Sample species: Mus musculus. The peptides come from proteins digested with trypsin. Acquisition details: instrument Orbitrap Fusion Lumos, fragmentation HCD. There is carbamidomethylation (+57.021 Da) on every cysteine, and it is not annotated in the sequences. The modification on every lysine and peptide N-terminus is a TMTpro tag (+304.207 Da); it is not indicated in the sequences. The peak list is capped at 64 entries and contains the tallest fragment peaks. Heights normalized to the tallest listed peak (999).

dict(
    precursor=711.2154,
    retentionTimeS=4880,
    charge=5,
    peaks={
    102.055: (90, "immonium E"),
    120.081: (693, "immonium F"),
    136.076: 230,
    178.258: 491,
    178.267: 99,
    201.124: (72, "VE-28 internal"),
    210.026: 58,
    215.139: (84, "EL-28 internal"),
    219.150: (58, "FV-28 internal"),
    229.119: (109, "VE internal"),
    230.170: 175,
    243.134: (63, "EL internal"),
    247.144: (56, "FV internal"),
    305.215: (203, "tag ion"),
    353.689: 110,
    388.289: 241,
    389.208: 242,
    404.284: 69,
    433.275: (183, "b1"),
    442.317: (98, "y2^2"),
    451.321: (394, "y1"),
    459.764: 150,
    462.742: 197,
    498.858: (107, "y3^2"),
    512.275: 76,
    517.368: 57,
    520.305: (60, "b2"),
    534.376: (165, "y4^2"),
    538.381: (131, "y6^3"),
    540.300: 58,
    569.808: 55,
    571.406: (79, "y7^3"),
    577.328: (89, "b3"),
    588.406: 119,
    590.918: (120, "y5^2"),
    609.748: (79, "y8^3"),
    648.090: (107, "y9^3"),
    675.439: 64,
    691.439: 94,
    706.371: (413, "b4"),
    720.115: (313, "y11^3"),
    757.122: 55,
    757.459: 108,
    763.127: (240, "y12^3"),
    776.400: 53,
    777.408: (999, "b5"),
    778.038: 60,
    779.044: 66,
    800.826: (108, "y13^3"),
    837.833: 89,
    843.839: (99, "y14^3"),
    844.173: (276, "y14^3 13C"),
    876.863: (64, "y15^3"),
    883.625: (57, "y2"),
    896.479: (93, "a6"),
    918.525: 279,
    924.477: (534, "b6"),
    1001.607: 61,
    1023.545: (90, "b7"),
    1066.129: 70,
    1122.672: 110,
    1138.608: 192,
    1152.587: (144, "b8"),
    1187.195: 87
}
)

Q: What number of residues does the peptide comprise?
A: It has 21 residues.

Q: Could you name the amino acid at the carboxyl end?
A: Lysine (K)

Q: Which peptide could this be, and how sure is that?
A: QSGEAFVELESEDDVKLALKK (almost certain, 99%)

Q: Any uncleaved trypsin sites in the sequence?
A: 2 altogether: after K16 and K20.

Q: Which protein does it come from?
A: Heterogeneous nuclear ribonucleoprotein F (Hnrnpf, Q9Z2X1), residues 53 to 73.